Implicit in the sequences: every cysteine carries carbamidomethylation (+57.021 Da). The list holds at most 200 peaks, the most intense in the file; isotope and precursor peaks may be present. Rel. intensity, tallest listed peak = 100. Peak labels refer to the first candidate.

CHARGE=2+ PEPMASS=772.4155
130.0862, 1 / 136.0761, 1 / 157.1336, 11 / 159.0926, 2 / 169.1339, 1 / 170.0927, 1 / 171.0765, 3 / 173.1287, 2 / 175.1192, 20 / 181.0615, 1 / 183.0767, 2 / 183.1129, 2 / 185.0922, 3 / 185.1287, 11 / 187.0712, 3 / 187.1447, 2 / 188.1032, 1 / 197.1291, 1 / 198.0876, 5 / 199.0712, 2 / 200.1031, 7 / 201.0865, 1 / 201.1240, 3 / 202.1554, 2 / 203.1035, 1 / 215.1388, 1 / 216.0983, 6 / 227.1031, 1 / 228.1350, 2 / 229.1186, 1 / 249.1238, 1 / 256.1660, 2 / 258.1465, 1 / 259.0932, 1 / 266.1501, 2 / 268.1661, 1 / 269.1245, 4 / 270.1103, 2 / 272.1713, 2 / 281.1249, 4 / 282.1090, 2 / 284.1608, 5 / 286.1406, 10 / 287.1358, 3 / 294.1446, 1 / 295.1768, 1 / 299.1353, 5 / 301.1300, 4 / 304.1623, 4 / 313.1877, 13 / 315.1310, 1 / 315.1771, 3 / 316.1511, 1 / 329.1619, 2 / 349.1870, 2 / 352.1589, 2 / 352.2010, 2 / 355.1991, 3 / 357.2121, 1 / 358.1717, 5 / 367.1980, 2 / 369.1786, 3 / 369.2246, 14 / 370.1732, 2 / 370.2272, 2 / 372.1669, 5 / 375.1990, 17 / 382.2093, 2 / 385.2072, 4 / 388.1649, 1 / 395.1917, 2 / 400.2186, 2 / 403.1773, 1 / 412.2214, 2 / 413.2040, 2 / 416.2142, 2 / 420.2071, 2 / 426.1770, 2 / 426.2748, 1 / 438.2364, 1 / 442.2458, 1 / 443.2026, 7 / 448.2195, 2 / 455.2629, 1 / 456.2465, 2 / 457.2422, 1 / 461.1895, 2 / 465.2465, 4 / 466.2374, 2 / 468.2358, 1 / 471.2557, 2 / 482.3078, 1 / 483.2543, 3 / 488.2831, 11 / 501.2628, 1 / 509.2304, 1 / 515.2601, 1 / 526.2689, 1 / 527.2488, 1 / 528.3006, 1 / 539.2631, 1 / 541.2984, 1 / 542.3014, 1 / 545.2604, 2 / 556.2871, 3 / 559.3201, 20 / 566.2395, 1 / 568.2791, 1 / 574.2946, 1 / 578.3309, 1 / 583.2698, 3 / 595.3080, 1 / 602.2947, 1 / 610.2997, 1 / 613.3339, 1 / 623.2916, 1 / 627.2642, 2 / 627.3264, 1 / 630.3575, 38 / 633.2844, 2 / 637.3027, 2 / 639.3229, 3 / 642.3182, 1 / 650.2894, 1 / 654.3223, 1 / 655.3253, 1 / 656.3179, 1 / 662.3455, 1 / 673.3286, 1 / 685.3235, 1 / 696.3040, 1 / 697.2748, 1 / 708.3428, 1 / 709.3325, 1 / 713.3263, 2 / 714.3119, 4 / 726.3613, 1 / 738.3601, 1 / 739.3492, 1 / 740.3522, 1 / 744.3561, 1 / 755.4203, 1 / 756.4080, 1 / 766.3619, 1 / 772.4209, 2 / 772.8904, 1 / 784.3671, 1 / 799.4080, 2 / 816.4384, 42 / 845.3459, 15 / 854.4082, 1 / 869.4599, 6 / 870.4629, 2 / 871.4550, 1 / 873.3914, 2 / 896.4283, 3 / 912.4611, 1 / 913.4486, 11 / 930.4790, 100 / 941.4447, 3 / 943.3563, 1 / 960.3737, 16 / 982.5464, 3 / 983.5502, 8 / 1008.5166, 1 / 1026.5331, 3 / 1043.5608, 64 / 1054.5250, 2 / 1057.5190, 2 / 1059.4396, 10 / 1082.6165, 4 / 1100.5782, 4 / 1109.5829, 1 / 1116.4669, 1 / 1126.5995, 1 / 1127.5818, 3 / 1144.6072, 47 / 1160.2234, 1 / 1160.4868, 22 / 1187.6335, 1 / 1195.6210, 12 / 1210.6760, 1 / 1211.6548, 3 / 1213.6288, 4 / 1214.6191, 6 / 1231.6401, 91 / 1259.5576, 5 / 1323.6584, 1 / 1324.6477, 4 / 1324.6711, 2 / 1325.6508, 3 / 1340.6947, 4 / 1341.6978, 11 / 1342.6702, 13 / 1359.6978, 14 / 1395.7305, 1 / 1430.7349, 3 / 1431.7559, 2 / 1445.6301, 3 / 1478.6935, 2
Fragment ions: {"175.1192": "y1", "304.1623": "y2", "375.1990": "y3", "488.2831": "y4", "559.3201": "y5", "630.3575": "y6", "816.4384": "y7", "930.4790": "y8", "1043.5608": "y9", "1144.6072": "y10", "1231.6401": "y11", "1359.6978": "y12", "1430.7349": "y13", "185.1287": "b2", "313.1877": "b3", "400.2186": "b4", "501.2628": "b5", "287.1358": "y2-NH3", "358.1717": "y3-NH3", "471.2557": "y4-NH3", "613.3339": "y6-NH3", "799.4080": "y7-NH3", "912.4611": "y8-H2O", "913.4486": "y8-NH3", "1026.5331": "y9-NH3", "1126.5995": "y10-H2O", "1127.5818": "y10-NH3", "1213.6288": "y11-H2O", "1214.6191": "y11-NH3", "1341.6978": "y12-H2O", "1342.6702": "y12-NH3", "295.1768": "b3-H2O", "382.2093": "b4-H2O", "483.2543": "b5-H2O", "157.1336": "a2", "772.4209": "precursor²⁺", "183.0767": "AE-H2O internal", "187.1447": "TI-CO internal", "188.1032": "QS-CO internal", "197.1291": "TI-H2O internal", "198.0876": "QS-H2O internal", "200.1031": "AQ internal", "201.0865": "AE internal", "215.1388": "TI internal", "216.0983": "QS internal", "228.1350": "IN internal", "256.1660": "AAI internal", "301.1300": "NW internal", "329.1619": "WAA internal", "372.1669": "NWA internal", "416.2142": "STIN internal", "442.2458": "WAAI internal", "443.2026": "NWAA internal", "515.2601": "TINW internal", "159.0926": "W immonium"}
Likeliest peptide: LAQSTINWAAIAER (firm)
Modifications: none
Intensity explained: 64%
Bonds covered: 13 of 13
Observed mass: 1542.816 Da
Stretches of unproven order: none
Probable second peptide in the scan: VGEVTVDMMYGGMR/2 at m/z 772.85, with b3 286.1406, b4 385.2072, y5 583.2698, y6 714.3119, y7 845.3459, y8 960.3737, y9 1059.4396, y10 1160.4868, y11 1259.5576, y13 1445.6301

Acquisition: Recorded for this sample: organism: Cuerna striata; material: spermatostyles (pooled from several males); extract: SDS-PAGE gel slice, in-gel tryptic digest; fraction: gel slice 3. The proteins underwent trypsin digestion. Acquisition instrument: Orbitrap Fusion Lumos.